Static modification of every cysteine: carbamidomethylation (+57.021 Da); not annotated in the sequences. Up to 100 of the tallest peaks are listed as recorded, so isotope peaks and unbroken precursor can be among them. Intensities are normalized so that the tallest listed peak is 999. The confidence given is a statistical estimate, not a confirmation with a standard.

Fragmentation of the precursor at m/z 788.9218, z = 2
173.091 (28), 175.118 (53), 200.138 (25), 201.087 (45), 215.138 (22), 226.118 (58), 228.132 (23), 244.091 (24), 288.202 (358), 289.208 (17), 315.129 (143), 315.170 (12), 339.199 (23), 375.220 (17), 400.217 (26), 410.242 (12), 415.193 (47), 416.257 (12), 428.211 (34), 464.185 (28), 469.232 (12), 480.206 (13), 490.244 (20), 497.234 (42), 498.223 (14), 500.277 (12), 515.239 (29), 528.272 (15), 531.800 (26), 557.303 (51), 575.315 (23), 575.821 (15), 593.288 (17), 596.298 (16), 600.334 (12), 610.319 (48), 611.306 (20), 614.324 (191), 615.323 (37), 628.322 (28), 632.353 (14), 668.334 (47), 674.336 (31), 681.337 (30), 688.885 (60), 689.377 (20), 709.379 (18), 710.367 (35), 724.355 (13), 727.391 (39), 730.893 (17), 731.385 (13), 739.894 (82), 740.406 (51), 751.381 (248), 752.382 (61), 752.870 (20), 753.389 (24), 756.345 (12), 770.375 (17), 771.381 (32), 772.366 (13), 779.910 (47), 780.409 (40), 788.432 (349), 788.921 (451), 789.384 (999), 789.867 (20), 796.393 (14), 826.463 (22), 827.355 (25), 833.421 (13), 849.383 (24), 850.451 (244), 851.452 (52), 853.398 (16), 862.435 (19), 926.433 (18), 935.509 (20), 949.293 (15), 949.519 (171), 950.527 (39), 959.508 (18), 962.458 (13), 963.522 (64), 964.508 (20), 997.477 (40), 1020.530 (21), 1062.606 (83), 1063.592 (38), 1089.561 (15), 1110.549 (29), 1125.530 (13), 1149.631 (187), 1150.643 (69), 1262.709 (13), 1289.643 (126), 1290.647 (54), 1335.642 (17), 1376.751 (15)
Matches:
* AENLSLVVHGPGDIR (prob. 0.99)
Mods: none; Share of listed intensity explained: 59%; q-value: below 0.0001; Source protein: Sorbitol dehydrogenase (Sord, G3H0S4); Protein positions: 7-21; Stretches of unproven order: A1-E2, P11-D13
Fragment assignments: [(175.118, "y1"), (288.202, "y2"), (557.303, "y5"), (614.324, "y6"), (751.381, "y7"), (850.451, "y8"), (949.519, "y9"), (1062.606, "y10"), (531.800, "y10^2"), (1149.631, "y11"), (575.315, "y11^2"), (1262.709, "y12"), (1376.751, "y13"), (688.885, "y13^2"), (201.087, "b2"), (315.129, "b3"), (428.211, "b4"), (515.239, "b5"), (628.322, "b6"), (727.391, "b7"), (826.463, "b8"), (963.522, "b9"), (1020.530, "b10"), (1289.643, "b13"), (833.421, "y8-NH3"), (497.234, "b5-H2O"), (498.223, "b5-NH3"), (610.319, "b6-H2O"), (611.306, "b6-NH3"), (709.379, "b7-H2O"), (710.367, "b7-NH3"), (173.091, "a2"), (400.217, "a4"), (600.334, "a6"), (779.910, "precursor-H2O^2"), (788.921, "precursor^2"), (200.138, "int. NL-CO"), (228.132, "int. NL"), (244.091, "int. EN"), (289.208, "y2+i"), (575.821, "y11^2+i"), (615.323, "y6+i"), (752.382, "y7+i"), (753.389, "y7+2i"), (780.409, "precursor-H2O^2+i"), (851.452, "y8+i"), (950.527, "y9+i"), (1150.643, "y11+i"), (1290.647, "b13+i")]

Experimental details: The biological source of the sample is Cricetulus griseus. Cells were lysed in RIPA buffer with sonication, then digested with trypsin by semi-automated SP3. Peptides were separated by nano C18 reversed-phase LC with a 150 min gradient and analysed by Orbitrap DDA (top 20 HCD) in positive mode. Enzyme used for proteolysis: trypsin. The fragmentation method was HCD, and the measurements were made on Orbitrap Eclipse.